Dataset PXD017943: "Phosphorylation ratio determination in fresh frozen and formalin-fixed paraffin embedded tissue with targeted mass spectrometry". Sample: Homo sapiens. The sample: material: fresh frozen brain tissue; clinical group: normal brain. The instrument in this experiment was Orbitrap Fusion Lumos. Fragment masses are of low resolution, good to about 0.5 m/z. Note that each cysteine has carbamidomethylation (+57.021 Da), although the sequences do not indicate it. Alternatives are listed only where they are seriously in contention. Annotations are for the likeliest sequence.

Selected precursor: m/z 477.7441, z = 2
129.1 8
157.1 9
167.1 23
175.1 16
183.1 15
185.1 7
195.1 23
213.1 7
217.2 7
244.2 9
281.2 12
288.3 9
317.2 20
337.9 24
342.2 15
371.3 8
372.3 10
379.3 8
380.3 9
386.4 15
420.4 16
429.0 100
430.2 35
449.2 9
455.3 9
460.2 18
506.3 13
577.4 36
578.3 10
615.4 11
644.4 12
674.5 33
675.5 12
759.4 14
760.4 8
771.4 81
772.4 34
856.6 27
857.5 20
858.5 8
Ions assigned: 429.0 [prec-H3PO4 2+], 577.4 [y5], 674.5 [y6], 337.9 [y6 2+], 317.2 [y3], 175.1 [y1], 183.1 [b2-H3PO4], 675.5 [y6 13C], 281.2 [b2], 372.3 [y7-H3PO4 2+], 578.3 [y5 13C], 157.1 [y1-H2O]
Putative peptide: LS[Phospho]PFLAAR, 99%
Modified residues: phosphorylation on S2 | Elemental formula: C41H68N11O13P | Mass error: +0.1 ppm | Share of listed intensity explained: 39% | Cleavages seen: 4 of 7